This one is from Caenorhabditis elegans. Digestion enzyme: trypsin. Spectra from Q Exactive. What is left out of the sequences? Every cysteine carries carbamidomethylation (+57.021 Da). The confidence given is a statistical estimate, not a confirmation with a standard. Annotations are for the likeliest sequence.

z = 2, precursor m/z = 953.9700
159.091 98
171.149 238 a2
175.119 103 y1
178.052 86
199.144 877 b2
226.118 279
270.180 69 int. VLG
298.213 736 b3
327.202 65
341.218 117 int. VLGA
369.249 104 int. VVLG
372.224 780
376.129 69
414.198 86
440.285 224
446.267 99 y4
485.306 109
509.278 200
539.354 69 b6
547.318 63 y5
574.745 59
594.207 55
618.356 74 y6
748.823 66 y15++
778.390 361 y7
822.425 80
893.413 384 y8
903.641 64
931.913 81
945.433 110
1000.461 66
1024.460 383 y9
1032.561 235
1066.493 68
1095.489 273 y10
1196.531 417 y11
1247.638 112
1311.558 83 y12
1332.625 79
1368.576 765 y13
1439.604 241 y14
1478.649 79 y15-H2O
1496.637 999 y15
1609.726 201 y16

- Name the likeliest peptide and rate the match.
    VVVLGAGDTAMDCATSALR - confident, 99%

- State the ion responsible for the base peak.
  m/z 1496.637 is labelled y15, which refers to the last 15 residues (GAGDTAMDCATSALR), charge 1+.

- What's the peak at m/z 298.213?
  m/z 298.213: b3, the first 3 residues (VVV), charge 1+.

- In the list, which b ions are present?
  b2, b3 and b6.